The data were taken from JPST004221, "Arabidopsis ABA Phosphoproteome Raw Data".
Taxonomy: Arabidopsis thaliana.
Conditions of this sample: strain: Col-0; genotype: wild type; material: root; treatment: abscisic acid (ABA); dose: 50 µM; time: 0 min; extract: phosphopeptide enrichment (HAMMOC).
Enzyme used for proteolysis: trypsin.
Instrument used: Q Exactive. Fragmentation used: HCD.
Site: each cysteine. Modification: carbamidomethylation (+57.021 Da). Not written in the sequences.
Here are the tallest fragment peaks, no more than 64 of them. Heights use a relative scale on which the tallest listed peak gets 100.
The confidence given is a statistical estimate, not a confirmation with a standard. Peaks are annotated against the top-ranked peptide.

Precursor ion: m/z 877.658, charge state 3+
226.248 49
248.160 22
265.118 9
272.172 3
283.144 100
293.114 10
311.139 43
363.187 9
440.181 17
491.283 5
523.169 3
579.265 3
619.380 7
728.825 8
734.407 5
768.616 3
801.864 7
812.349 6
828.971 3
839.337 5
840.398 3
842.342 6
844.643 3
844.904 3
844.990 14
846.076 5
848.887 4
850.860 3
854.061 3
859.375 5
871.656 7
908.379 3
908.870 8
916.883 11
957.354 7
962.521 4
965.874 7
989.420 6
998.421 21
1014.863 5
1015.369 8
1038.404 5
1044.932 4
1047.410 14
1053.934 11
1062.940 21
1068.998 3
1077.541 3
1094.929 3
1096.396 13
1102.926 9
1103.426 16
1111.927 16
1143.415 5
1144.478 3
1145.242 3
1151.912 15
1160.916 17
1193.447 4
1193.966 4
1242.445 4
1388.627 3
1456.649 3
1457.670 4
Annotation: 248.16 [y2 +TK], 363.19 [y3 +D], 491.28 [y4 +K], 619.38 [y5 +K], 734.41 [y6 +D], 962.52 [y8 +EV], 1077.54 [y9 +D], 957.35 [y15^2+], 1014.86 [y16^2+ +D], 1096.40 [y17^2+ +Y], 1160.92 [y18^2+ +E], 1242.45 [y19^2+ +Y], 311.14 [b2 +FY], 440.18 [b3 +E], 965.87 [y16-H3PO4^2+], 1047.41 [y17-H3PO4^2+], 1111.93 [y18-H3PO4^2+], 1151.91 [y18-H2O^2+], 1143.42 [b18-H3PO4^2+], 283.14 [a2], 871.66 [parent-H2O^3+], 265.12 [int YE-CO], 293.11 [int YE], 523.17 [int EYDD], 1015.37 [y16^2+ 13C]
Hits:
#1 FYEYDDES[Phospho]S[Phospho]EEDEVDKKDTK - almost certain
Calculated mass: 2629.9510 Da
Bond coverage: 12 of 19
Stretches of unproven order: D6-E11, E13-V14, T19-K20